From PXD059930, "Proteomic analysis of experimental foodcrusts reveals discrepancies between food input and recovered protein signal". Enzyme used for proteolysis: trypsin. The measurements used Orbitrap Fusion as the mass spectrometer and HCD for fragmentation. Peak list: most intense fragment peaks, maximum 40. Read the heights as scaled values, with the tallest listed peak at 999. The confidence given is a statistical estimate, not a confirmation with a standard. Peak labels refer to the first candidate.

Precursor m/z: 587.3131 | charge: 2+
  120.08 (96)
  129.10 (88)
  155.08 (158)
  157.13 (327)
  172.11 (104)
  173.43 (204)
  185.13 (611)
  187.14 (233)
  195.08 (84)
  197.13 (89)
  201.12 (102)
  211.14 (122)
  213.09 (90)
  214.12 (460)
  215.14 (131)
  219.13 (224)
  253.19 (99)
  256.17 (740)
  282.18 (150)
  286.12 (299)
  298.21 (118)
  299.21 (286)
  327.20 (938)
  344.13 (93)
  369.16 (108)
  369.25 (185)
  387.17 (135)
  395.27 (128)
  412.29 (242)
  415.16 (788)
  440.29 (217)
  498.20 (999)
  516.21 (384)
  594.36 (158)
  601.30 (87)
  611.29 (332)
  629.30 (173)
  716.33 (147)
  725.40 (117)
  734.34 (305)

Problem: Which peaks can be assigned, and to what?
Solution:
y2 +LS	219.13
y7	734.34
b2 +IA	185.13
b3 +A	256.17
b4 +A	327.20
b5 +L	440.29
b7 +PG	594.36
b8 +M	725.40
y2-H2O	201.12
y7-H2O	716.33
a2	157.13
a4	299.21
a5	412.29
internal AAA	214.12
internal ALP	282.18
internal PGM	286.12
internal PGME	415.16
internal PGMET	516.21
internal PGMETL	629.30

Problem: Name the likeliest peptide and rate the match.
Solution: IAAALPGMETLS
How sure: 99%
Close rivals: none in contention

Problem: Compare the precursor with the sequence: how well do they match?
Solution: Using the theoretical m/z of 587.3128, one obtains an error of +0.5 ppm.

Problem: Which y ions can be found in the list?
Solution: y2 and y7.